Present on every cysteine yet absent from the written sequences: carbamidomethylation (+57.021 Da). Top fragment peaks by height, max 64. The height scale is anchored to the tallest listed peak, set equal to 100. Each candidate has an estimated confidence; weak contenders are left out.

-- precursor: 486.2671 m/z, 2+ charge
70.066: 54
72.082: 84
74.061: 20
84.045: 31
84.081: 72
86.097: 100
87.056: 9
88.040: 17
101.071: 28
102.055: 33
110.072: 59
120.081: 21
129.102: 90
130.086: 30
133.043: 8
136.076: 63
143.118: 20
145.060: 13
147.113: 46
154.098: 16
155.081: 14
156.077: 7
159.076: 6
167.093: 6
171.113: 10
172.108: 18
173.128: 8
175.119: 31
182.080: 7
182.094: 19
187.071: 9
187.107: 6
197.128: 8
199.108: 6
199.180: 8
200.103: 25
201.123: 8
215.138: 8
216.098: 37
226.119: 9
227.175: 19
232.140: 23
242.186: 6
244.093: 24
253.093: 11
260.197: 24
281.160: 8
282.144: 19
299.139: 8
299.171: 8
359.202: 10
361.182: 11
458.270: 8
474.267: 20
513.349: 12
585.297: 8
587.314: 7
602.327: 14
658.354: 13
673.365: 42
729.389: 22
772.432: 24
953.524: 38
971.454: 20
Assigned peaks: {"175.119": "y(1)", "232.140": "y(2)", "361.182": "y(3)", "474.267": "y(4)", "602.327": "y(5)", "673.365": "y(6)", "772.432": "y(7)", "200.103": "b(2)", "299.171": "b(3)", "585.297": "y(5)-NH3", "182.094": "b(2)-H2O", "281.160": "b(3)-H2O", "282.144": "b(3)-NH3", "101.071": "a(1)", "172.108": "a(2)", "72.082": "imm. V", "84.045": "imm. E-H2O", "86.097": "imm. L/I", "102.055": "imm. E"}
Shortlist:
1. QAVAQLEGR, very high
Mods: none
Error: +0.1 ppm
Backbone bonds with an ion: 7 of 8
Precursor neutral mass: 970.520 Da

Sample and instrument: Sampled organism(s): Mus musculus. The study asks how deficiency of insulin-degrading enzyme (IDE) affects protein homeostasis and the unfolded protein response in pancreatic beta cells. Islets from three IDE knockout and three wild-type non-obese diabetic (NOD) mice were compared by label-free proteomics, each sample injected three times. Sample conditions: strain: NOD; material: pancreatic islets. Proteins were digested with trypsin. The measurements were made on timsTOF. Peaks come from MaxQuant's processed lists, in which most multiply charged fragments are given as 1+.